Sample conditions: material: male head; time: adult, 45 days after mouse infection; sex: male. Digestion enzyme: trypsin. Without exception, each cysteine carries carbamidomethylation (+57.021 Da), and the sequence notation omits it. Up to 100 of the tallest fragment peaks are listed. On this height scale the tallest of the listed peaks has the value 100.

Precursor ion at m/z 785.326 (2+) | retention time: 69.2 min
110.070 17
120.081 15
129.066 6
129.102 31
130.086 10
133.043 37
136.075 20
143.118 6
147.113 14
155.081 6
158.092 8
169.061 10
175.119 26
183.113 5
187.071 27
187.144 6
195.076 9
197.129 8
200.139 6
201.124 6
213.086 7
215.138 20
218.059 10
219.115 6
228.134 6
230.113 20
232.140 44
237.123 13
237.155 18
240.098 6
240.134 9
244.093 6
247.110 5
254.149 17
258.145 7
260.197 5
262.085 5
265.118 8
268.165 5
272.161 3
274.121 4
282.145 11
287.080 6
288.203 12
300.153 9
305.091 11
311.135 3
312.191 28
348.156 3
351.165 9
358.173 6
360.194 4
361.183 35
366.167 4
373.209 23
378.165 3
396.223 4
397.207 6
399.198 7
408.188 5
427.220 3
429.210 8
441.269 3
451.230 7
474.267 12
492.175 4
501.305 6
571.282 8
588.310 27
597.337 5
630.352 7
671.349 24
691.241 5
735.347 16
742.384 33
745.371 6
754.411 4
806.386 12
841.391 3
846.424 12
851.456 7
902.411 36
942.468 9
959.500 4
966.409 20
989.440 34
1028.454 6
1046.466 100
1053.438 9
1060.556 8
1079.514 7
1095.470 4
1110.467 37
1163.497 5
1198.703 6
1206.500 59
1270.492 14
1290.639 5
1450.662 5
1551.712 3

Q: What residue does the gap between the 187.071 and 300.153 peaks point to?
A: The peaks are 113.082 apart, matching leucine or isoleucine (L/I) with residue mass 113.084.

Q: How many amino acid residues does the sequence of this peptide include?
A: The peptide has 14 residues.

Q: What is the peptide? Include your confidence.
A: EGICGSCAM[Oxidation]NIEGR
Confidence: firm

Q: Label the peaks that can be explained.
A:
ion	m/z
imm. C(cam)	133.043
y1-NH3+	158.092
b2-H2O+	169.061
y1+	175.119
b2+	187.071
y2+	232.140
a3+	272.161
b3-H2O+	282.145
internal CGS-H2O	287.080
b3+	300.153
internal CGS	305.091
y3+	361.183
y4+	474.267
y5-NH3+	571.282
y5+	588.310
y6-CH4SO+	671.349
y6+	735.347
y7-CH4SO+	742.384
y7+	806.386
y8-CH4SO+	902.411
y8+	966.409
y9-CH4SO+	989.440
y10-CH4SO+	1046.466
y9+	1053.438
y10+	1110.467
y11-CH4SO+	1206.500
y11+	1270.492

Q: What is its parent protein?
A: Succinate dehydrogenase [ubiquinone] iron-sulfur subunit, mitochondrial (A0A5K4EI03), residues 57 to 70.

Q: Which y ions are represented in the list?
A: y1, y2, y3, y4, y5, y6, y7, y8, y9, y10 and y11.

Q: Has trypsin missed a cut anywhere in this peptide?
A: None were missed.

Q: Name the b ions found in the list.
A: b2 and b3.